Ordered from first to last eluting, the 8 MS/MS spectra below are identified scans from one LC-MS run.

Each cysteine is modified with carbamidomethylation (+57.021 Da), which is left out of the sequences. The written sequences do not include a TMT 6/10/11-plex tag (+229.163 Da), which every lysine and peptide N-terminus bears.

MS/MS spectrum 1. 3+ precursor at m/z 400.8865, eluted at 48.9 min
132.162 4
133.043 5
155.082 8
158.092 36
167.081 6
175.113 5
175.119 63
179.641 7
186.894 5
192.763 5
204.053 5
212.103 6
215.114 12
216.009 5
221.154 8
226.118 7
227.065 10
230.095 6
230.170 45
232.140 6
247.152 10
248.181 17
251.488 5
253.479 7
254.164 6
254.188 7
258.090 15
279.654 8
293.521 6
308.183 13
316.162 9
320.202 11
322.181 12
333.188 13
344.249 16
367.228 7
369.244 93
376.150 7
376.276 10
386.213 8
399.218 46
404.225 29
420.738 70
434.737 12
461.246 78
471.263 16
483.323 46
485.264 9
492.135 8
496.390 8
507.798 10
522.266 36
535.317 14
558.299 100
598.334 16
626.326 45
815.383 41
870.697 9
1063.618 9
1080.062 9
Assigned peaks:
mz,ion
133.04,imm(C(cam))
155.08,int PG
158.09,y1-NH3
175.12,y1
215.11,y2-NH3
226.12,int PGA
230.10,int PC-CO
230.17,cleaved tag
232.14,y2
258.09,int PC
279.65,y6++
316.16,y3-NH3
322.18,b3++
333.19,y3
386.21,y4-H2O
399.22,b5++
404.23,y4
434.74,b6++
461.25,y5
483.32,b2
485.26,b7++
558.30,y6
626.33,b3-NH3
815.38,y8
ID: RPCPGATGR (99%)
Calculated monoisotopic mass: 1199.6396 Da
Bond coverage: 8 of 8

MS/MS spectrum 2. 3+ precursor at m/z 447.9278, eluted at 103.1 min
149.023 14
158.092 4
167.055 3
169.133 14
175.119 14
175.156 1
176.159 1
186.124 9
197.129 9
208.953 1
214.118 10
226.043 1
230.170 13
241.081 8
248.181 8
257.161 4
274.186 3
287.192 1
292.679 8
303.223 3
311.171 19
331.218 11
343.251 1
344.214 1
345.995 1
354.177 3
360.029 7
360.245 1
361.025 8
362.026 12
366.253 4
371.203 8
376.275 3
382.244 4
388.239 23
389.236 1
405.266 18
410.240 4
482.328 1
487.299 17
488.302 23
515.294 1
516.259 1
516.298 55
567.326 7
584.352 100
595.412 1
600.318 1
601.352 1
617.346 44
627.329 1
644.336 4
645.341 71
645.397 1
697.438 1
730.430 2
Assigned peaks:
mz,ion
158.09,y1-NH3
169.13,int PV-CO
175.12,y1
186.12,int VN-CO
197.13,int PV
214.12,int VN
230.17,cleaved tag
257.16,y2-NH3
274.19,y2
292.68,y5++
303.22,a1
311.17,int PVN
331.22,b1
360.25,a2
371.20,y3-NH3
388.24,b2
410.24,int PVNV
487.30,y4
488.30,a3
516.30,b3
567.33,y5-NH3
584.35,y5
617.35,a4
627.33,b4-H2O
645.34,b4
697.44,y6
ID: TGQEIPVNVR (99%)
Calculated monoisotopic mass: 1340.7615 Da
Bond coverage: 8 of 9

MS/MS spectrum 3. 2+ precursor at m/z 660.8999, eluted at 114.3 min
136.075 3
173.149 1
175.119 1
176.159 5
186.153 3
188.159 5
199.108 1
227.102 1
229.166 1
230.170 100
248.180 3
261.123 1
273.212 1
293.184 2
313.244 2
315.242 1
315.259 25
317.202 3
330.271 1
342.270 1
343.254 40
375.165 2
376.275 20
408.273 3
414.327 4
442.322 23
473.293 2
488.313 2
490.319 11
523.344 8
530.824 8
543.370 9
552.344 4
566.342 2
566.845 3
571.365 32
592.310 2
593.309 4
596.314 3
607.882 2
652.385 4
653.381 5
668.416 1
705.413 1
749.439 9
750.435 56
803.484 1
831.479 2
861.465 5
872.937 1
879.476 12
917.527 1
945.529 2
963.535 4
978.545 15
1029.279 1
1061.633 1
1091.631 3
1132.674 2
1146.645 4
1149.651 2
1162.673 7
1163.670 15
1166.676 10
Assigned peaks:
mz,ion
136.08,imm(Y)
199.11,int EP-CO
227.10,int EP
230.17,cleaved tag
261.12,int PY
315.26,a1
343.25,b1
375.17,int PYN
376.28,y1
414.33,a2
442.32,b2
473.29,y2-NH3
490.32,y2
543.37,a3
571.37,b3
652.39,parent-NH3++
653.38,y3
668.42,b4
750.44,y4
803.48,a5
831.48,b5
861.47,y5-H2O
879.48,y5
917.53,a6
945.53,b6
978.55,y6
ID: IVEPYNK (99%)
Calculated monoisotopic mass: 1319.7855 Da
Bond coverage: 6 of 6

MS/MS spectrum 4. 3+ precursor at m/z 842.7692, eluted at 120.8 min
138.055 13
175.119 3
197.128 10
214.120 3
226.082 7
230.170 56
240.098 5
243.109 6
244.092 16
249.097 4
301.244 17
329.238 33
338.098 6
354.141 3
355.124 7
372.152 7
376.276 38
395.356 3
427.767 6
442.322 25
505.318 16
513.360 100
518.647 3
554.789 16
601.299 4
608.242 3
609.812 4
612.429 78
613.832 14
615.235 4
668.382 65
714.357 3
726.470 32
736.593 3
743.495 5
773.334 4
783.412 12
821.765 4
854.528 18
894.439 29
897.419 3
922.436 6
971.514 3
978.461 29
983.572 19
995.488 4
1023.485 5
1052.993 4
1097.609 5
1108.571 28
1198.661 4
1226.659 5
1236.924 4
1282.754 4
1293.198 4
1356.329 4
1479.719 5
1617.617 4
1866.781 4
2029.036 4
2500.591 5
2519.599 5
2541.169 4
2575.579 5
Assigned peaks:
mz,ion
214.12,int VN
226.08,int EN-H2O
230.17,cleaved tag
243.11,int NQ
244.09,int EN
301.24,a1
329.24,b1
354.14,int NQE-H2O
372.15,int NQE
376.28,y1
442.32,b2
505.32,y2
513.36,b3
612.43,b4
668.38,y3
726.47,b5
783.41,y4
854.53,b6
894.44,y5-H2O
983.57,b7
995.49,y6-CH4SO
1097.61,b8
1108.57,y7-CH4SO
1198.66,a9
1226.66,b9
1479.72,y10-CH4SO
ID: VLAVNQENEQLM(ox)EDYEK (90%)
Calculated monoisotopic mass: 2525.2725 Da
Bond coverage: 13 of 16

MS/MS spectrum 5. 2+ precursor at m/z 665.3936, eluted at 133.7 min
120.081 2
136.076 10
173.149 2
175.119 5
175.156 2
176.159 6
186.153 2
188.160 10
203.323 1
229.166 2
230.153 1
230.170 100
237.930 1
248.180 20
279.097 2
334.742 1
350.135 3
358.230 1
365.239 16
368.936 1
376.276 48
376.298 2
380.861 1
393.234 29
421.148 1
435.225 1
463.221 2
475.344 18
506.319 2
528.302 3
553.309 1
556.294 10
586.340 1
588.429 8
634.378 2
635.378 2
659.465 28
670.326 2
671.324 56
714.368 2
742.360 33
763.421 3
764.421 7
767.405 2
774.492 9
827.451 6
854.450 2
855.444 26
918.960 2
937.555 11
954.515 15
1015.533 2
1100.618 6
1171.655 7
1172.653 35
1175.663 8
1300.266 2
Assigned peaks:
mz,ion
136.08,imm(Y)
230.17,cleaved tag
279.10,int YD
350.14,int YDA
365.24,a1
376.28,y1
393.23,b1
463.22,int YDAL
475.34,y2
528.30,a2
556.29,b2
588.43,y3
659.47,y4
671.32,b3
714.37,a4
742.36,b4
774.49,y5
827.45,a5
855.44,b5
937.56,y6
954.52,b6
ID: YYDALVK (99%)
Calculated monoisotopic mass: 1328.7746 Da
Bond coverage: 6 of 6

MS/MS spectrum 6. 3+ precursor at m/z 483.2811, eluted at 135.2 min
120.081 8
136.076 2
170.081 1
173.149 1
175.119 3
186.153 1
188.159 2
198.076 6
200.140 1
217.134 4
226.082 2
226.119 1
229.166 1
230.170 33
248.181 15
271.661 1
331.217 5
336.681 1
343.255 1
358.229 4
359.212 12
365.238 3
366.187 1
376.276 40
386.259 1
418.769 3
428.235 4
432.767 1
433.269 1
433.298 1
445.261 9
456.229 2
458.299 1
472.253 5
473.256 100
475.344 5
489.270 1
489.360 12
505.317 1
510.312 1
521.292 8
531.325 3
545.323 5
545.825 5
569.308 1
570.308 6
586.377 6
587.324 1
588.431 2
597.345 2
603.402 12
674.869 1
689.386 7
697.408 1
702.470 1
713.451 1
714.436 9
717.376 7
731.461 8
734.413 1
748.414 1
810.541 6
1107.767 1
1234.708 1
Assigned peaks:
mz,ion
120.08,imm(F)
230.17,cleaved tag
331.22,a1
359.21,b1
376.28,y1
445.26,a2
456.23,b2-NH3
473.26,b2
489.36,y2
570.31,b3
586.38,y3-NH3
603.40,y3
689.39,a4
713.45,y4-H2O
714.44,y4-NH3
717.38,b4
731.46,y4
ID: ENPFQNLK (99%)
Calculated monoisotopic mass: 1446.8237 Da
Bond coverage: 7 of 7

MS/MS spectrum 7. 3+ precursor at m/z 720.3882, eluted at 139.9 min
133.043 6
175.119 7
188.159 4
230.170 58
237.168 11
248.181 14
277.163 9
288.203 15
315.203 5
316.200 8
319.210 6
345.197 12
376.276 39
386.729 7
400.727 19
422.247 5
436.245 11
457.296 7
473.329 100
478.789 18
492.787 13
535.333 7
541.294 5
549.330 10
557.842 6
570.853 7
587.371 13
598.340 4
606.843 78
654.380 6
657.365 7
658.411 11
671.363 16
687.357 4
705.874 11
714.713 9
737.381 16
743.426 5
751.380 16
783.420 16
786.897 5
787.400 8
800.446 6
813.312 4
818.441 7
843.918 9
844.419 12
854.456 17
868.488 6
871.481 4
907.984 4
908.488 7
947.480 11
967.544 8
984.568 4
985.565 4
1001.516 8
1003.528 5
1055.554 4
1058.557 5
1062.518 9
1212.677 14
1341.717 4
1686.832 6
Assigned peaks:
mz,ion
133.04,imm(C(cam))
230.17,cleaved tag
237.17,y2++
345.20,b1
376.28,y1
400.73,b5++
436.25,b6++
473.33,y2
492.79,b7++
541.29,b3-NH3
549.33,b8++
587.37,y3
606.84,b9++
654.38,b4-NH3
658.41,y4
671.36,b10++
714.71,parent-NH3+++
751.38,b11++
783.42,b5-NH3
786.90,b12++
787.40,b12++ iso1
800.45,b5
818.44,y5
843.92,b13++
844.42,b13++ iso1
854.46,b6-NH3
871.48,b6
907.98,y14++
908.49,y14++ iso1
947.48,y6
967.54,b7-NH3
984.57,b7
985.57,b7 iso1
1062.52,y7
1212.68,b9
1341.72,b10
1686.83,b13
ID: DGRLEALLDECANPK (99%)
Calculated monoisotopic mass: 2158.1458 Da
Bond coverage: 11 of 14

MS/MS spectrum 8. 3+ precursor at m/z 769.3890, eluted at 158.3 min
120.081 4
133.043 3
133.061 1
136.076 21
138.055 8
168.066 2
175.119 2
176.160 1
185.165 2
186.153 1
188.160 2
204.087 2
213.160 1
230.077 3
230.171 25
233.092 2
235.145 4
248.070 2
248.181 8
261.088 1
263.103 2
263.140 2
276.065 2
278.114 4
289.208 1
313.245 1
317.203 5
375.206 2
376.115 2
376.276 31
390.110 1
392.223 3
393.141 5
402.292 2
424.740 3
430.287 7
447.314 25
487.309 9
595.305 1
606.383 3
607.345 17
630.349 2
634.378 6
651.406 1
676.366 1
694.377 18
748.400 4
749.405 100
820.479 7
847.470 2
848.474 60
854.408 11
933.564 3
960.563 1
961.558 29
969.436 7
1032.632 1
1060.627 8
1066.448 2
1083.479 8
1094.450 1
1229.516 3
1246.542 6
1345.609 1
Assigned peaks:
mz,ion
120.08,imm(F)
133.04,imm(C(cam))
136.08,imm(Y)
185.17,int VI-CO
213.16,int VI
230.08,int ND
230.17,cleaved tag
235.15,int VY-CO
248.07,int CS
263.10,int FD
263.14,int VY
276.07,int DC
278.11,int YN
289.21,a1
317.20,b1
376.28,y1
390.11,int NDC
393.14,int YND
402.29,a2
430.29,b2
447.31,y2
487.31,b3
606.38,a4
607.35,y3
634.38,b4
676.37,y4-H2O
694.38,y4
749.41,b5
820.48,a6
848.47,b6
854.41,y5
933.56,a7
961.56,b7
969.44,y6
1032.63,a8
1060.63,b8
1066.45,y7-NH3
1083.48,y7
1229.52,y8-NH3
1246.54,y8
1345.61,y9
ID: SLGFDVIVYNDCSCAK (99%)
Calculated monoisotopic mass: 2305.1488 Da
Bond coverage: 15 of 15

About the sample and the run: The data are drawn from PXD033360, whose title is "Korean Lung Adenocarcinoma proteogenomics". The sample derives from Homo sapiens. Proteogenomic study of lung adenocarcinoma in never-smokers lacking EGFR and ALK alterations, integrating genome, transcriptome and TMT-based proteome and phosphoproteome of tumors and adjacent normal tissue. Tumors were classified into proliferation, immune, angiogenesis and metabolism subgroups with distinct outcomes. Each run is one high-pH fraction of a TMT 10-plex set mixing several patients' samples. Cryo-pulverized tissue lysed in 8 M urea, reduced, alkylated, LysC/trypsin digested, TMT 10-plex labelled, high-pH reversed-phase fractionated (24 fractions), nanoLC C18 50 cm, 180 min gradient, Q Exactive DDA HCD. Recorded for this sample: material: lung tissue; clinical group: never-smoker lung adenocarcinoma without EGFR or ALK alteration; extract: tryptic peptides, high-pH reversed-phase fraction, global proteome; fraction: 6. Digest: trypsin. Fragment spectra were generated by HCD and measured on Q Exactive.